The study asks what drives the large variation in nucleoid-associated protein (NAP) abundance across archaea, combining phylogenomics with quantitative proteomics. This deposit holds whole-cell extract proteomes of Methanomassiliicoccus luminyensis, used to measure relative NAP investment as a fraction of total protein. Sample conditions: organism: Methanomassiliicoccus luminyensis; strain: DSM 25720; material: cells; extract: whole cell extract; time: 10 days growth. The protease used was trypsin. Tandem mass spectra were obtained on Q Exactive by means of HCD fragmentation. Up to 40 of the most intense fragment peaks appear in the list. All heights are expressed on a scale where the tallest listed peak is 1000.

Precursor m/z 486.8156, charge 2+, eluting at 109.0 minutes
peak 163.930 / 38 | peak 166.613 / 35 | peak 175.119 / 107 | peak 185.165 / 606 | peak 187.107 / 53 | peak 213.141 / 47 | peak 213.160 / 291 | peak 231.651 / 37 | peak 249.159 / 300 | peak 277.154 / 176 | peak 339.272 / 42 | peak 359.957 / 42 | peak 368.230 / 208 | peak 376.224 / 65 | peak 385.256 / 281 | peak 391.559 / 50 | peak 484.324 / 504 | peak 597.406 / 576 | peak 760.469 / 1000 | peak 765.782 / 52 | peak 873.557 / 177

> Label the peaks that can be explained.
175.119	y1 +R
385.256	y3 +PL
484.324	y4 +V
597.406	y5 +I
760.469	y6 +Y
873.557	y7 +I
213.160	b2 +VI
376.224	b3 +Y
368.230	y3-NH3
185.165	a2
249.159	internal IY-CO
277.154	internal IY

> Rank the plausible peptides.
VIYIVPLR 99%

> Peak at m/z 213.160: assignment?
The ion observed at m/z 213.160 is b2. It represents the first 2 residues (VI), charge 1+.

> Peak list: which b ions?
b2 and b3.